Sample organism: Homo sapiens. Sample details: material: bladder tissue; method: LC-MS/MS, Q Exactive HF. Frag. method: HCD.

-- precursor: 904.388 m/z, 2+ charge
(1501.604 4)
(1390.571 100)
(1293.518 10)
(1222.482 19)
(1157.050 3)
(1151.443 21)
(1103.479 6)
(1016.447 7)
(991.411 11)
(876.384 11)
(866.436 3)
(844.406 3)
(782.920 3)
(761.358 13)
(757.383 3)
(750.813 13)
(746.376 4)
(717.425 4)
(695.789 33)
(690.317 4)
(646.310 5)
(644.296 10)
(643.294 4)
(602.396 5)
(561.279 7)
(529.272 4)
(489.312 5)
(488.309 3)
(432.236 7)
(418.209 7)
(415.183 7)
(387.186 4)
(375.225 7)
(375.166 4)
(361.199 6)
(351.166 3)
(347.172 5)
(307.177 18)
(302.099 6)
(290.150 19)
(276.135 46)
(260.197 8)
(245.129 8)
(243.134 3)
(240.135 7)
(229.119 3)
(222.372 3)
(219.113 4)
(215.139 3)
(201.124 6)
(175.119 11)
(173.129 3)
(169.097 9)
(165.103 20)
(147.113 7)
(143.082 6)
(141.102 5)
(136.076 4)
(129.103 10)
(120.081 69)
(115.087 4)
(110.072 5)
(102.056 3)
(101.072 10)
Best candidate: AAFQPAAC[Carbamidomethyl]DDAEEAWR, firm
Modifications: carbamidomethylation on C8 | Formula: C77H110N22O27S | Theoretical neutral mass: 1806.7631 Da | Explained intensity: 70% | Source protein: Protein furry homolog (FRY, Q5TBA9) | Position in protein: 2670-2685 | Organism: Homo sapiens | Precursor neutral mass: 1806.761 Da
What each peak is: 175.119 y1; 361.199 y2; 432.236 y3; 561.279 y4; 690.317 y5; 761.358 y6; 876.384 y7; 991.411 y8; 1151.443 y9; 1222.482 y10; 1293.518 y11; 1390.571 y12; 695.789 y12^2; 143.082 b2; 290.150 b3; 418.209 b4; 1501.604 y13-NH3; 750.813 y13-H2O^2; 115.087 a2; 141.102 internal PA-CO; 169.097 internal PA; 219.113 internal AF; 240.135 internal PAA; 276.135 internal FQ; 302.099 internal DDA; 347.172 internal AFQ; 101.072 immonium Q; 102.056 immonium E; 120.081 immonium F